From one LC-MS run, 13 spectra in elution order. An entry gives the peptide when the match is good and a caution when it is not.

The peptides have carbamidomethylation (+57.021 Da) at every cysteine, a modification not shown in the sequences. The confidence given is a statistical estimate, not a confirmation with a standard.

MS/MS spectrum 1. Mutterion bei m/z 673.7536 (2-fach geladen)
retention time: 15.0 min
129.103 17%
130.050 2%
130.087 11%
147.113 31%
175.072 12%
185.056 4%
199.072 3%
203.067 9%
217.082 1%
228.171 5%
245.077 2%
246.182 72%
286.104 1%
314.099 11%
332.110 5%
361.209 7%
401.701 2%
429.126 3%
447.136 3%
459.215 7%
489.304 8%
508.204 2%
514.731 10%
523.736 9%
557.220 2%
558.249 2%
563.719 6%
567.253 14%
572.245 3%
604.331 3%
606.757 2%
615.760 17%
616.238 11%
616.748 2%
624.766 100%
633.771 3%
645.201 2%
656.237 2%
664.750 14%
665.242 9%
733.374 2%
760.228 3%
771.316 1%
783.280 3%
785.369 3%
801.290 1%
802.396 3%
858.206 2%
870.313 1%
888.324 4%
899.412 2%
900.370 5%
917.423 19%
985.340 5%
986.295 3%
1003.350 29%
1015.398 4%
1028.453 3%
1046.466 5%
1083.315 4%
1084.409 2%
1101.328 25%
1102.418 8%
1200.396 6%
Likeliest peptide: DSEDS[Phospho]EDKDVK - very high
Modifications: phosphorylation on S5
Molecular formula: C49H80N13O29P
Precursor error: +0.3 ppm
Intensity explained: 88%
Backbone bonds with an ion: 10 of 10
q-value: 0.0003
Measured neutral mass: 1345.493 Da
Peak annotations: 129.10 [y1-H2O], 130.09 [y1-NH3], 147.11 [y1], 175.07 [a2], 185.06 [b2-H2O], 199.07 [internal-SE-H2O], 203.07 [b2], 217.08 [internal-SE], 228.17 [y2-H2O], 245.08 [internal-ED], 246.18 [y2], 314.10 [b3-H2O], 332.11 [b3], 361.21 [y3], 401.70 [y7-H3PO4++], 429.13 [b4-H2O], 447.14 [b4], 459.22 [y8-H3PO4++], 489.30 [y4], 508.20 [y8++], 523.74 [y9-H3PO4++], 563.72 [y9-H2O++], 567.25 [y10-H3PO4++], 604.33 [y5], 616.24 [y10++], 624.77 [parent-H3PO4++], 645.20 [b6-H3PO4], 664.75 [parent-H2O++], 665.24 [parent-NH3++], 733.37 [y6], 760.23 [b7-H3PO4], 802.40 [y7-H3PO4], 858.21 [b7], 888.32 [b8-H3PO4], 900.37 [y7], 917.42 [y8-H3PO4], 986.30 [b8], 1003.35 [b9-H3PO4], 1015.40 [y8], 1046.47 [y9-H3PO4], 1083.32 [b9-H2O], 1101.33 [b9], 1102.42 [b10-H3PO4], 1200.40 [b10]

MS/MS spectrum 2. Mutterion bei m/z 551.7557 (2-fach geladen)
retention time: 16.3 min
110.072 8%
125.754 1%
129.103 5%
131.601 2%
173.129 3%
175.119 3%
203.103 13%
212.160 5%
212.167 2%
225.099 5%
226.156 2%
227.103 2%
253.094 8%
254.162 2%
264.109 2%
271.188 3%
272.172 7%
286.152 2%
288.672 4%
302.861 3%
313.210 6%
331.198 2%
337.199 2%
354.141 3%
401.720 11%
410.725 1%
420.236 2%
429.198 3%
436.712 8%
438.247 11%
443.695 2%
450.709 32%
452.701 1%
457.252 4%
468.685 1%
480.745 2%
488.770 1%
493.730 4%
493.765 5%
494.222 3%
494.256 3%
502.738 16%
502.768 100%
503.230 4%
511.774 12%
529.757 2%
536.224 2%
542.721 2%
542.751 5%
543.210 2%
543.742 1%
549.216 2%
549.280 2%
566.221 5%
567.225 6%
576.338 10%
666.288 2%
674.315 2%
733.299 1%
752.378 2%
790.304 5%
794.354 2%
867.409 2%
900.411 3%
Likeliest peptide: RRPPS[Phospho]PEPS - high
Modifications: phosphorylation on S5
Molecular formula: C43H72N15O17P
Precursor error: +0.0 ppm
Intensity explained: 53%
Backbone bonds with an ion: 4 of 8
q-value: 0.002
Measured neutral mass: 1101.497 Da
Peak annotations: 203.10 [y2], 227.10 [internal-PE], 254.16 [b4++], 288.67 [b5-H3PO4++], 313.21 [b2], 337.20 [b6-H3PO4++], 401.72 [b7-H3PO4++], 429.20 [y4], 450.71 [b7++], 502.77 [parent-H3PO4++], 542.75 [parent-H2O++], 576.34 [b5-H3PO4], 674.32 [b5], 790.30 [y7], 900.41 [b7]

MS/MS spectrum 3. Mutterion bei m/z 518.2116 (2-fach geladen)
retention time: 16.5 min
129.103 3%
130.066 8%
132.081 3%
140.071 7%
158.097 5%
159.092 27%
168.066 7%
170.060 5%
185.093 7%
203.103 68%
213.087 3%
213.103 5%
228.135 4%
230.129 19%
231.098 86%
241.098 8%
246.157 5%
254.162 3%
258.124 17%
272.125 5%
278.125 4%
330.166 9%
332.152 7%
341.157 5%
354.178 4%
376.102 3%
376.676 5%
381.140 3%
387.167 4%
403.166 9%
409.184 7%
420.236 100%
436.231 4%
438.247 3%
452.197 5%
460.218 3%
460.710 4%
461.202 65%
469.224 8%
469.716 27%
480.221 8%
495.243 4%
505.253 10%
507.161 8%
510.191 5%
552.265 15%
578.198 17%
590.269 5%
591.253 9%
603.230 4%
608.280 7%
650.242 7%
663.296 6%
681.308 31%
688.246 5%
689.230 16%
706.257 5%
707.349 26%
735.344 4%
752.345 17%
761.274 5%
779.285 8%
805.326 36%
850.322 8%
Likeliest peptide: TEVQAHS[Phospho]PS - very high
Modifications: phosphorylation on S7
Molecular formula: C39H63N12O19P
Precursor error: +1.6 ppm
Intensity explained: 41%
Backbone bonds with an ion: 5 of 8
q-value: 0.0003
Measured neutral mass: 1034.409 Da
Peak annotations: 185.09 [y2-H2O], 203.10 [y2], 213.09 [b2-H2O], 231.10 [b2], 272.13 [y3-H3PO4], 330.17 [b3], 354.18 [y7-H3PO4++], 376.10 [internal-AHS[Phospho]], 403.17 [y7++], 409.18 [y4-H3PO4], 436.23 [internal-VQAH], 469.22 [parent-H3PO4++], 480.22 [y5-H3PO4], 507.16 [y4], 578.20 [y5], 608.28 [y6-H3PO4], 688.25 [y6-H2O], 689.23 [y6-NH3], 706.26 [y6], 707.35 [y7-H3PO4], 735.34 [b7-H3PO4], 805.33 [y7]

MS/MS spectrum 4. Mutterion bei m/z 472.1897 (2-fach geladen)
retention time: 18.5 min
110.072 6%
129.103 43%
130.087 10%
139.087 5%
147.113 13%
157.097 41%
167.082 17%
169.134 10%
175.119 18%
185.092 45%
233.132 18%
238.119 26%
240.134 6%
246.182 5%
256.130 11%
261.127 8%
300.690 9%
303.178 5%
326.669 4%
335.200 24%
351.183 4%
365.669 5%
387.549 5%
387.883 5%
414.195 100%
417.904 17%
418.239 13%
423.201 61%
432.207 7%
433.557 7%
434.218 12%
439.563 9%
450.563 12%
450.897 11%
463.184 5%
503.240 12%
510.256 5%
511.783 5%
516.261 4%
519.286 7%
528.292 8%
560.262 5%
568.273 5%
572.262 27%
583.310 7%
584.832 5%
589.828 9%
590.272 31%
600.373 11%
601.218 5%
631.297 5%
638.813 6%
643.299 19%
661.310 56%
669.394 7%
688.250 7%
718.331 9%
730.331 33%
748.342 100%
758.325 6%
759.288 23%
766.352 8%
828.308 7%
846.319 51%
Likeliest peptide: PSASS[Phospho]MQR - very high
Modifications: phosphorylation on S5
Molecular formula: C33H59N12O16PS
Precursor error: +1.9 ppm
Intensity explained: 49%
Backbone bonds with an ion: 7 of 7
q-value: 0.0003
Measured neutral mass: 942.365 Da
Peak annotations: 157.10 [a2], 167.08 [b2-H2O], 175.12 [y1], 185.09 [b2], 238.12 [b3-H2O], 256.13 [b3], 303.18 [y2], 423.20 [parent-H3PO4++], 434.22 [y3], 463.18 [parent-H2O++], 503.24 [y4-H3PO4], 590.27 [y5-H3PO4], 601.22 [y4], 661.31 [y6-H3PO4], 688.25 [y5], 748.34 [y7-H3PO4], 759.29 [y6], 828.31 [y7-H2O], 846.32 [y7]

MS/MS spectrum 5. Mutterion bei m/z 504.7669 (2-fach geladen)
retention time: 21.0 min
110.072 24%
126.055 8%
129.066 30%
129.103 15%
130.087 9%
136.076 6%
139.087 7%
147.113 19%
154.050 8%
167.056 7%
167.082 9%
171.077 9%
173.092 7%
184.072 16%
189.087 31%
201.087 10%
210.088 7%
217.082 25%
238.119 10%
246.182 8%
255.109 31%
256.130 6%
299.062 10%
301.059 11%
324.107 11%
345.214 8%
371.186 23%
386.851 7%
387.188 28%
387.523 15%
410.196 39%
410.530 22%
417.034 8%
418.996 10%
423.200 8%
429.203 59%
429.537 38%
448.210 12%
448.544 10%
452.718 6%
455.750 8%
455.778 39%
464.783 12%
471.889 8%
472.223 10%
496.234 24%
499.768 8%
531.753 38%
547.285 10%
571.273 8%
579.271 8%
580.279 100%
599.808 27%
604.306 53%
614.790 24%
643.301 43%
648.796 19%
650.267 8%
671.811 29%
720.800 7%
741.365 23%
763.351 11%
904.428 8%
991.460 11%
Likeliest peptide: RS[Phospho]PTQIVK - low / PS[Phospho]ALSRAVK - very low
Another sequence also explains some of the peaks.
Measured neutral mass: 1007.519 Da
Peak annotations for the leading candidate: 129.10 [y1-H2O], 130.09 [y1-NH3], 147.11 [y1], 246.18 [y2], 324.11 [b2], 423.20 [b7-NH3++], 455.78 [parent-H3PO4++], 650.27 [b5], 763.35 [b6]

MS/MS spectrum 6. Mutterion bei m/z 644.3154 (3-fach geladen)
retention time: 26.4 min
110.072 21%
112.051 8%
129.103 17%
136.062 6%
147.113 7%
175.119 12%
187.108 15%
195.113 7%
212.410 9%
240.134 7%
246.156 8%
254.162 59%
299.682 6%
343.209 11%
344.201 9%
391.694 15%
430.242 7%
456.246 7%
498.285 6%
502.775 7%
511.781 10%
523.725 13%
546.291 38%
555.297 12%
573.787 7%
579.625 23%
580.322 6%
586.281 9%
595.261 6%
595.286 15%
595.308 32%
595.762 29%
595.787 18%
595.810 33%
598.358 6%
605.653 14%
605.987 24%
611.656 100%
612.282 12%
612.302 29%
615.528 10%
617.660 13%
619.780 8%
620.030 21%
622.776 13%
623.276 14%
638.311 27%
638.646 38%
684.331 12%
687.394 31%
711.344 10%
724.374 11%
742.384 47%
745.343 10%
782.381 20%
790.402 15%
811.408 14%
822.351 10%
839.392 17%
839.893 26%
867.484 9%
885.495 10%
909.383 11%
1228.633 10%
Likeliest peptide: PRPPPAAPTHS[Phospho]PSQSPAR - very high
Modifications: phosphorylation on S11
Molecular formula: C80H128N27O27P
Precursor error: +1.7 ppm
Intensity explained: 59%
Backbone bonds with an ion: 9 of 17
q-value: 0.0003
Measured neutral mass: 1929.924 Da
Peak annotations: 110.07 [Imm-H], 175.12 [y1], 195.11 [internal-PP], 240.13 [internal-PAA], 246.16 [y2], 254.16 [b2], 343.21 [y3], 344.20 [b7++], 430.24 [y4], 502.78 [b10-H2O++], 511.78 [b10++], 523.73 [y9++], 546.29 [b11-H3PO4++], 573.79 [y11-H3PO4++], 586.28 [b11-H2O++], 595.29 [b11++], 595.79 [b11++ iso1], 611.66 [parent-H3PO4+++], 622.78 [y11++], 623.28 [y11++ iso1], 638.31 [parent-H2O+++], 638.65 [parent-NH3+++], 687.39 [b7], 724.37 [y7-H2O], 742.38 [y7], 790.40 [y16-H3PO4++], 811.41 [y8-H3PO4], 839.39 [y16++], 839.89 [y16++ iso1], 867.48 [b9-H2O], 885.50 [b9], 909.38 [y8]

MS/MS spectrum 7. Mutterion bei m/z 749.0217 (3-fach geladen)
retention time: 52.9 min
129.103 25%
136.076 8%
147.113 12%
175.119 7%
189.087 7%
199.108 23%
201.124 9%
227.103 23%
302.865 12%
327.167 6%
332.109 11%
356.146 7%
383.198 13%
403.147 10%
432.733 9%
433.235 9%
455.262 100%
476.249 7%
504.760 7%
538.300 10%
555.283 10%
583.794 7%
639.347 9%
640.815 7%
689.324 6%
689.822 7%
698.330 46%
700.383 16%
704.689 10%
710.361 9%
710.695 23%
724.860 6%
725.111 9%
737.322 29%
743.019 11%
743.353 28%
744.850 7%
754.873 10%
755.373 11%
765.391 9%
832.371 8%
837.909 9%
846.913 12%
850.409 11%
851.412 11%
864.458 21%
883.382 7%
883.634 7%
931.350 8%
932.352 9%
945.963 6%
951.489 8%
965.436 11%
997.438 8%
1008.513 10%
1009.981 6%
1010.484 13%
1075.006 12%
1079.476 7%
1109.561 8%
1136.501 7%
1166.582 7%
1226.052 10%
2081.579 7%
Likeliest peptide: PEEGRPVVSGTGNDITT[Phospho]PPNK - high / PEEGRPVVSGTGNDIT[Phospho]TPPNK - very low
Same sequence; the site is what is uncertain.
Modifications: phosphorylation on T17
Molecular formula: C91H150N27O37P
Precursor error: +0.4 ppm
Intensity explained: 70%
Backbone bonds with an ion: 13 of 20
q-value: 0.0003
Measured neutral mass: 2244.043 Da
Peak annotations for the leading candidate: 129.10 [y1-H2O], 147.11 [y1], 199.11 [a2], 227.10 [b2], 356.15 [b3], 383.20 [b7++], 432.73 [b8++], 433.24 [b8++ iso1], 455.26 [y4], 476.25 [b9++], 504.76 [b10++], 538.30 [y5-H3PO4], 555.28 [b11++], 583.79 [b12++], 639.35 [y6-H3PO4], 640.82 [b13++], 689.32 [b14-H2O++], 689.82 [b14-NH3++], 698.33 [b14++], 737.32 [y6], 743.02 [parent-H2O+++], 743.35 [parent-NH3+++], 754.87 [b15++], 755.37 [b15++ iso1], 765.39 [b7], 846.91 [b17-H3PO4++], 850.41 [y7], 851.41 [y7 iso1], 864.46 [b8], 951.49 [b9], 965.44 [y8], 1008.51 [b10], 1009.98 [y19++], 1010.48 [y19++ iso1], 1079.48 [y9], 1109.56 [b11], 1136.50 [y10], 1166.58 [b12]

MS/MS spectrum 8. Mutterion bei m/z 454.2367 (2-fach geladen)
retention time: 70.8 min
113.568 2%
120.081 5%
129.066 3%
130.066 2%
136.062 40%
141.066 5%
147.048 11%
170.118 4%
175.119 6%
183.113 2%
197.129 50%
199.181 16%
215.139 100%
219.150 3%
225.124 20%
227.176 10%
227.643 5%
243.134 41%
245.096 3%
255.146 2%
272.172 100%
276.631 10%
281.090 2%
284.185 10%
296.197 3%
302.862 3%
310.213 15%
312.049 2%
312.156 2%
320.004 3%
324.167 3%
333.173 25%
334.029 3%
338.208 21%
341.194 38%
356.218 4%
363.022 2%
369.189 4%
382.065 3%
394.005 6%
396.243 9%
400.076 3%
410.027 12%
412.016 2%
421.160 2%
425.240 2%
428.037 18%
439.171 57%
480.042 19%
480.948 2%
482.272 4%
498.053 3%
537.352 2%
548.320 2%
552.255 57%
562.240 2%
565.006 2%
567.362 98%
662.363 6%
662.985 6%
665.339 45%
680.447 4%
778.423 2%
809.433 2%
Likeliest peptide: ELILS[Phospho]PR - very high
Modifications: phosphorylation on S5
Molecular formula: C37H67N10O14P
Precursor error: +1.4 ppm
Intensity explained: 72%
Backbone bonds with an ion: 6 of 6
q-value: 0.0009
Measured neutral mass: 906.459 Da
Peak annotations: 175.12 [y1], 199.18 [internal-LI-CO], 215.14 [a2], 225.12 [b2-H2O], 227.18 [internal-LI], 227.64 [y4-H3PO4++], 243.13 [b2], 255.15 [y2-NH3], 272.17 [y2], 276.63 [y4++], 281.09 [internal-LS[Phospho]], 284.19 [y5-H3PO4++], 324.17 [y5-H2O++], 333.17 [y5++], 338.21 [b3-H2O], 341.19 [y3-H3PO4], 356.22 [b3], 421.16 [y3-H2O], 439.17 [y3], 552.26 [y4], 567.36 [y5-H3PO4], 665.34 [y5], 680.45 [y6-H3PO4], 778.42 [y6]

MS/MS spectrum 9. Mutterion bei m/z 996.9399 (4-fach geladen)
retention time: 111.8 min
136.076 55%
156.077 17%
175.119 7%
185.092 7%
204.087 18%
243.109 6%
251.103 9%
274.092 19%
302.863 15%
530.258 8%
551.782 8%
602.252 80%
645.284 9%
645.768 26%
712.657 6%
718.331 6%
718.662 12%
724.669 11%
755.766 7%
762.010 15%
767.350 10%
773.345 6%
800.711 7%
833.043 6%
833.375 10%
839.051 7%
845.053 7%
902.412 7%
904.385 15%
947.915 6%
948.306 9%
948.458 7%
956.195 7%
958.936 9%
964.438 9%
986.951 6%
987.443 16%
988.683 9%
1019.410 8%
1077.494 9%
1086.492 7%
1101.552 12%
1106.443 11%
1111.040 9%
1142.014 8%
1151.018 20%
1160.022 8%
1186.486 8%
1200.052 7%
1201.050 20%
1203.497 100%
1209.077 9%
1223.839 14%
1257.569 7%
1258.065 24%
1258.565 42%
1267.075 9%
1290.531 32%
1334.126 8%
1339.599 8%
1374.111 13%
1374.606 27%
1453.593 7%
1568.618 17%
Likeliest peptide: QS[Phospho]PDHPTVGAGVLHITENGPTEVDYSPSDMQDSSLSH - moderate / QSPDHPT[Phospho]VGAGVLHITENGPTEVDYSPSDMQDSSLSH - very low / QSPDHPTVGAGVLHITENGPT[Phospho]EVDYSPSDMQDSSLSH - very low / QSPDHPTVGAGVLHIT[Phospho]ENGPTEVDYSPSDMQDSSLSH - very low
Same sequence; the site is what is uncertain.
Measured neutral mass: 3983.730 Da
Peak annotations for the leading candidate: 136.08 [Imm-Y], 156.08 [y1], 185.09 [internal-SP], 243.11 [y2], 251.10 [internal-YS], 530.26 [y5], 602.25 [y11++], 645.28 [y6], 645.77 [y12++], 773.35 [y7], 904.39 [y8], 958.94 [b18-NH3++], 986.95 [b19-H2O++], 987.44 [b19-NH3++], 1019.41 [y9], 1086.49 [b21-NH3++], 1106.44 [y10], 1151.02 [b22-NH3++], 1200.05 [b23-H2O++], 1203.50 [y11], 1257.57 [b24-H2O++], 1258.07 [b24-NH3++], 1258.57 [b24-NH3++ iso1], 1290.53 [y12], 1339.60 [b13], 1453.59 [y13], 1568.62 [y14]

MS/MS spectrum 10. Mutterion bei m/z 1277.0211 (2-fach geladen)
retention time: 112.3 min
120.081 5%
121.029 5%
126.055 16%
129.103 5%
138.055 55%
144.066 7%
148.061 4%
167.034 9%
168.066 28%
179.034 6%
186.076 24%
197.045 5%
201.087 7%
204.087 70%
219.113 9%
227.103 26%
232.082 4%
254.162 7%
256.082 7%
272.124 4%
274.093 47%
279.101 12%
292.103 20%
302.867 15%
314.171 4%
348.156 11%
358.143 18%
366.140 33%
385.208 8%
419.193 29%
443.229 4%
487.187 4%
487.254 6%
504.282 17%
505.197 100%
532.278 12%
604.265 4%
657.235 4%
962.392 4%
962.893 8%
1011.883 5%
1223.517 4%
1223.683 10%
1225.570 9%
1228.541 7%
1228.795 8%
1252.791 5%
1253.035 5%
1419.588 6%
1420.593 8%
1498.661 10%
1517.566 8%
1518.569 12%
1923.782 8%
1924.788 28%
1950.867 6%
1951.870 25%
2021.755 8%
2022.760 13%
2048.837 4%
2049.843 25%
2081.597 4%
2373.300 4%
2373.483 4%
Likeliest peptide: FAEALPSDEEGESYS[Phospho]KEVPEME - low / FAEALPSDEEGES[Phospho]YSKEVPEME - very low
Same sequence; the site is what is uncertain.
Measured neutral mass: 2552.028 Da
Peak annotations for the leading candidate: 120.08 [Imm-F], 148.06 [y1], 219.11 [b2], 272.12 [internal-AEA], 279.10 [y2], 314.17 [internal-EAL], 348.16 [b3], 358.14 [internal-PEM], 385.21 [internal-AEAL], 419.19 [b4], 487.19 [y4-H2O], 504.28 [a5], 505.20 [y4], 532.28 [b5], 604.27 [y5], 962.39 [y17-H3PO4++], 962.89 [y17-H3PO4++ iso1], 1923.78 [y17-H3PO4], 1950.87 [b18-H3PO4], 2021.76 [y17], 2022.76 [y17 iso1], 2048.84 [b18]

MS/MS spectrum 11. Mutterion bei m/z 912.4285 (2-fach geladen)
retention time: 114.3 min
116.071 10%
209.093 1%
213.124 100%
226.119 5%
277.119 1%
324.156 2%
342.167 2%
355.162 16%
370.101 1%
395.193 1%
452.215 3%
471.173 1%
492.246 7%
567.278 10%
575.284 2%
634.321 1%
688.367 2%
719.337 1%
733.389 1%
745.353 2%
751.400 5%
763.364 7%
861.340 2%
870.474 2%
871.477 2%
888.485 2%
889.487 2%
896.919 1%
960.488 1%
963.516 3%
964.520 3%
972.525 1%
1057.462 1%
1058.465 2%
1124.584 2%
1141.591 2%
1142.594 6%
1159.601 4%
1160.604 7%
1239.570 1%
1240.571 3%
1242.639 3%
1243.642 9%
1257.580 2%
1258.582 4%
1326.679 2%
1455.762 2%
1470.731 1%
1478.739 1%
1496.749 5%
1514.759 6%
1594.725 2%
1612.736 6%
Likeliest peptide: STT[Phospho]PPPAEPVSLPQEPP - moderate / S[Phospho]TTPPPAEPVSLPQEPP - very low / ST[Phospho]TPPPAEPVSLPQEPP - very low
Same sequence; the site is what is uncertain.
Measured neutral mass: 1822.842 Da
Peak annotations for the leading candidate: 116.07 [y1], 213.12 [y2], 226.12 [internal-PQ], 324.16 [y3-H2O], 342.17 [y3], 355.16 [internal-PQE], 370.10 [b3], 395.19 [internal-PPAE], 452.22 [y4-H2O], 492.25 [internal-PPPAE], 567.28 [y5], 634.32 [b7-H3PO4], 763.36 [b8-H3PO4], 861.34 [b8], 963.52 [y9], 964.52 [y9 iso1], 1057.46 [b10], 1159.60 [b12-H3PO4], 1239.57 [b12-H2O], 1242.64 [y12-H2O], 1257.58 [b12]

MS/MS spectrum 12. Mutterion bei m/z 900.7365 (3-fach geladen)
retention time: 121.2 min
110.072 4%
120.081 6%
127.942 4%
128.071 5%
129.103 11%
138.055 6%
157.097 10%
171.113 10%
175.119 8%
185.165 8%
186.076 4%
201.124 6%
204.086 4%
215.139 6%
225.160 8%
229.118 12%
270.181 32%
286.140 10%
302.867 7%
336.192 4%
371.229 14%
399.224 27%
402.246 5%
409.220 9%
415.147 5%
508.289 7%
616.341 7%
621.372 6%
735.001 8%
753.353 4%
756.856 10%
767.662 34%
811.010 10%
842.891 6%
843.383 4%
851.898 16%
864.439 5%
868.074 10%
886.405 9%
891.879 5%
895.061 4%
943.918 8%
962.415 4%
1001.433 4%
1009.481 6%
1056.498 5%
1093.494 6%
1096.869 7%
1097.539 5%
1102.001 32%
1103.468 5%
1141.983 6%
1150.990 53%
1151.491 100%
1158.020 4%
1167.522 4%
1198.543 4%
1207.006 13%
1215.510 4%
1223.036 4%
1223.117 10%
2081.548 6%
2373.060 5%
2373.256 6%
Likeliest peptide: LGVEPSDDDCVSVQHVCT[Phospho]IVSFR as its M+1 isotope - very high
Modifications: phosphorylation on T18
Molecular formula: C110H176N31O42PS2
Intensity explained: 58%
Backbone bonds with an ion: 13 of 22
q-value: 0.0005
Measured neutral mass: 2699.188 Da (M+1 peak)
Peak annotations: 110.07 [Imm-H], 120.08 [Imm-F], 171.11 [b2], 175.12 [y1], 270.18 [b3], 286.14 [internal-GVE], 371.23 [a4], 399.22 [b4], 409.22 [y3], 415.15 [internal-PSDD], 508.29 [y4], 621.37 [y5], 756.86 [y12++], 864.44 [y7-H3PO4], 886.41 [y14++], 943.92 [y15++], 962.42 [y7], 1001.43 [y16++], 1102.00 [y19-H3PO4++], 1141.98 [y19-H2O++], 1150.99 [y19++], 1151.49 [y19++ iso1], 1198.54 [y9], 1207.01 [y20-NH3++], 1215.51 [y20++]

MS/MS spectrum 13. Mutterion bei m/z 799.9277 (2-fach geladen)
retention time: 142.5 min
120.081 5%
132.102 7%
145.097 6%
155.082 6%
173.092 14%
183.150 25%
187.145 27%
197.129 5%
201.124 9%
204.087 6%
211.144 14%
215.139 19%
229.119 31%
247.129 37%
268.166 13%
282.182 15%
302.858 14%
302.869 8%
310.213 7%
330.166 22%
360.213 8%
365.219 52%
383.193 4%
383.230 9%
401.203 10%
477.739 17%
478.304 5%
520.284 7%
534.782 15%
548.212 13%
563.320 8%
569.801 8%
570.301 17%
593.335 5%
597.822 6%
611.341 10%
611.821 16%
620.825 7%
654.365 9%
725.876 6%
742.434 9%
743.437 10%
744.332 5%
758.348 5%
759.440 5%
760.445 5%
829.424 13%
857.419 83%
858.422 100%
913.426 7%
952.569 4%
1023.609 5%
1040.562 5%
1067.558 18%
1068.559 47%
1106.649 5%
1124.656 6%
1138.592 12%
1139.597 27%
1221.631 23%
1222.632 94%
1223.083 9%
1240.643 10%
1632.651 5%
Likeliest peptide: IPVPSS[Phospho]PVPIATIDL - moderate / IPVPS[Phospho]SPVPIATIDL - very low
Same sequence; the site is what is uncertain.
Measured neutral mass: 1597.841 Da
Peak annotations for the leading candidate: 132.10 [y1], 183.15 [a2], 211.14 [b2], 229.12 [y2-H2O], 247.13 [y2], 282.18 [internal-PIA], 310.21 [b3], 330.17 [internal-TID], 360.21 [y3], 383.23 [internal-PIAT], 401.20 [internal-ATID], 478.30 [internal-PVPIA], 548.21 [internal-PVPSS[Phospho]], 563.32 [b6-H3PO4], 611.34 [internal-PIATID], 742.43 [y7], 758.35 [b7], 759.44 [b8-H3PO4], 829.42 [a8], 857.42 [b8], 1067.56 [b10], 1138.59 [b11], 1221.63 [b12-H2O]

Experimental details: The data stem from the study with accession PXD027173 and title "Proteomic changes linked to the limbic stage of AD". Sample origin: Homo sapiens. The sample: material: brain tissue, entorhinal cortex; clinical group: Alzheimer's disease (Braak stage III-IV); extract: Fe(III)-IMAC phosphopeptide enrichment. The protein sample was treated with trypsin for digestion. Setup: Q Exactive HF, HCD.